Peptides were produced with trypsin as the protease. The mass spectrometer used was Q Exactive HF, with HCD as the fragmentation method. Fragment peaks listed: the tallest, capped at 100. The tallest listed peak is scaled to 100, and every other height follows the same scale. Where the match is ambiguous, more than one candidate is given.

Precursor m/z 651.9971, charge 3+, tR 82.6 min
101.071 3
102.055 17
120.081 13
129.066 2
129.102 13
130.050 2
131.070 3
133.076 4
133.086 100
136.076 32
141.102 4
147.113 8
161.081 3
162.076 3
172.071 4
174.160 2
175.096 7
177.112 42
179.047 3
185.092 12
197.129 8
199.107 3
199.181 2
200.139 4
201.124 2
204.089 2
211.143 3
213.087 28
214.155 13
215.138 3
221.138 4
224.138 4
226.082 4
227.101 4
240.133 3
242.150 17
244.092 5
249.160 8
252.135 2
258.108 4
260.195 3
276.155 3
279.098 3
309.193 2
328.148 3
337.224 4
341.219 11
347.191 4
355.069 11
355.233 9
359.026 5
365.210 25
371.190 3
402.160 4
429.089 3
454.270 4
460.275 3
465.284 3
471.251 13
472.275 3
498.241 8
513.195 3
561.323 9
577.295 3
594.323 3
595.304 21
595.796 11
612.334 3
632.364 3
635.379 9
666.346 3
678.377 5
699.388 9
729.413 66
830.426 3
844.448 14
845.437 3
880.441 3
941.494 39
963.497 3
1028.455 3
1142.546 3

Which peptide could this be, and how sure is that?
QILQETGNEPDPATLAEK
ID confidence: near certain

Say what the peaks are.
a1+ = 101.071, immonium E = 102.055, y1-H2O+ = 129.102, y1+ = 147.113, a2+ = 214.155, b2-H2O+ = 224.138, b2+ = 242.150, y2+ = 276.155, b3-H2O+ = 337.224, y3+ = 347.191, b3+ = 355.233, y7++ = 365.210, internal LQE = 371.190, internal ETGN = 402.160, y4+ = 460.275, b4-H2O+ = 465.284, y9++ = 471.251, y5+ = 561.323, b5-H2O+ = 594.323, b5-NH3+ = 595.304, b5+ = 612.334, y6+ = 632.364, y7+ = 729.413, y8+ = 844.448, y9+ = 941.494

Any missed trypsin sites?
No.